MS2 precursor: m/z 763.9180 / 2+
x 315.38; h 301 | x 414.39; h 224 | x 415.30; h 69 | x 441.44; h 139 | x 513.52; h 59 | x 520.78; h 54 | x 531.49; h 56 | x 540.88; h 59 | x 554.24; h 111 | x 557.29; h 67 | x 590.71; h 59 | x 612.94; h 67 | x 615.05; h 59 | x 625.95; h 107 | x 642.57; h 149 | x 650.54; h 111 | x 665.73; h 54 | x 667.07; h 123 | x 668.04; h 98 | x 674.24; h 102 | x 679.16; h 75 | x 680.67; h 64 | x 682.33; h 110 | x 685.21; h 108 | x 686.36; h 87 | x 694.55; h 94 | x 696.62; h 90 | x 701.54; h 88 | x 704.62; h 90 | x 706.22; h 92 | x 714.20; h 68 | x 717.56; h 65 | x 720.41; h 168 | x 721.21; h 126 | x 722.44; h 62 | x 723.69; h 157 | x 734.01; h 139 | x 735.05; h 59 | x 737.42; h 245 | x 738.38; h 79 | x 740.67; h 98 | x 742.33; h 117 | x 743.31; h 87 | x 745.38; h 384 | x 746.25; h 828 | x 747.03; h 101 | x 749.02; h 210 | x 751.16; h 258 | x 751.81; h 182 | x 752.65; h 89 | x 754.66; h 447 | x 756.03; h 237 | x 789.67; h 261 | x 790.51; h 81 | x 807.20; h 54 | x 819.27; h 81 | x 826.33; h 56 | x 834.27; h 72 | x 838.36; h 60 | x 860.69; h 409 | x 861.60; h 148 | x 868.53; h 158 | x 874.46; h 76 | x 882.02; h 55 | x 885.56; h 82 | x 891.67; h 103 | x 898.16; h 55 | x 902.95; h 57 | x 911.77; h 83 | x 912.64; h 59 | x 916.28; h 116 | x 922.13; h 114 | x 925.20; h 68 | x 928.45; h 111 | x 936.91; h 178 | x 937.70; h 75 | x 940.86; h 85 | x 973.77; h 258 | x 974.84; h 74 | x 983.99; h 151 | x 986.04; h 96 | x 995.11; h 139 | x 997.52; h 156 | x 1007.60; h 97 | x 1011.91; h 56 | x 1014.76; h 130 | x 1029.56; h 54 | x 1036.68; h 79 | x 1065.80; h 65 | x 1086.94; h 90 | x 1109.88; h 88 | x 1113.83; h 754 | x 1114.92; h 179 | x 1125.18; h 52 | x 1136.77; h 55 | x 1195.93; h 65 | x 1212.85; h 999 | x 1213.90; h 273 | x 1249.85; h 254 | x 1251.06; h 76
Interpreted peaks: y(3) 315.38; y(4) 414.39; y(5) 513.52; y(6) 642.57; y(7) 789.67; y(8) 860.69; y(9) 973.77; y(10) 1086.94; y(11) 1249.85; b(3) 441.44; b(7) 885.56; b(8) 1014.76; b(9) 1113.83; b(10) 1212.85; b(5)-NH3 650.54; precursor-H2O^2+ 754.66; y(4) iso1 415.30; y(7) iso1 790.51; y(8) iso1 861.60; y(9) iso1 974.84; b(9) iso1 1114.92; b(10) iso1 1213.90
Suggested sequence: NYYLIAFEVVPAK (prob. 0.99)
Mods: none
Chemical formula: C75H111N15O19
Precursor mass error: +2.2 ppm
Matched intensity: 39%
Bonds covered: 9 of 12
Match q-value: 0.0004
Precursor neutral mass: 1525.821 Da
Order not fixed by the main ion series: N1-Y2, P11-K13

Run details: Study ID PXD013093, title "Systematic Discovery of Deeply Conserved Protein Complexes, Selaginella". Sample source (organism): Selaginella moellendorffii. Conditions of this sample: run type: fraction series; material: green tissue; extract: native protein extract, size exclusion chromatography; fraction: SEC fraction 33. Digest: trypsin. Instrument used: Orbitrap Fusion Lumos. Fragment masses are of low resolution, good to about 0.5 m/z.